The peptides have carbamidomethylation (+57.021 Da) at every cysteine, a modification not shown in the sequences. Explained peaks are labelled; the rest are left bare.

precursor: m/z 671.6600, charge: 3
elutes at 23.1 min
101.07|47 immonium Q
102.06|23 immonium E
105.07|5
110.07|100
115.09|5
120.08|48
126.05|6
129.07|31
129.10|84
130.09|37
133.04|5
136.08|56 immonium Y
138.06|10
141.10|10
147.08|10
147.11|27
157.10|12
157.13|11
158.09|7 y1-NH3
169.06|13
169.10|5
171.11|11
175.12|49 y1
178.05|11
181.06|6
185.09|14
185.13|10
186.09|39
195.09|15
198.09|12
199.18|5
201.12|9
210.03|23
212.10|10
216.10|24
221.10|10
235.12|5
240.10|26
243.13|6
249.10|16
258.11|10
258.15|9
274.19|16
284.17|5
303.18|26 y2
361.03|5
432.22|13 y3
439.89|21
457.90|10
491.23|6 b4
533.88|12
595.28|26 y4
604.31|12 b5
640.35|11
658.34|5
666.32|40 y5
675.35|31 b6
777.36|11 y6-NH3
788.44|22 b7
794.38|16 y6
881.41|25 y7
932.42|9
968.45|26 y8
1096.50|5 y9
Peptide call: KTM(+15.99)NLAIEQSSQAYEQR
Match confidence: 99%
Other candidates: none found
Bonds covered: 13 of 16; Protein: Coiled-coil domain-containing protein 63 (CCDC63, Q8NA47); Position in protein: 208-224; Taxon: Homo sapiens; Measured neutral mass: 2011.958 Da

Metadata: Sample species: Homo sapiens. The sample: material: ejaculated spermatozoa. Cleaved with trypsin. Peptide fragmentation: HCD.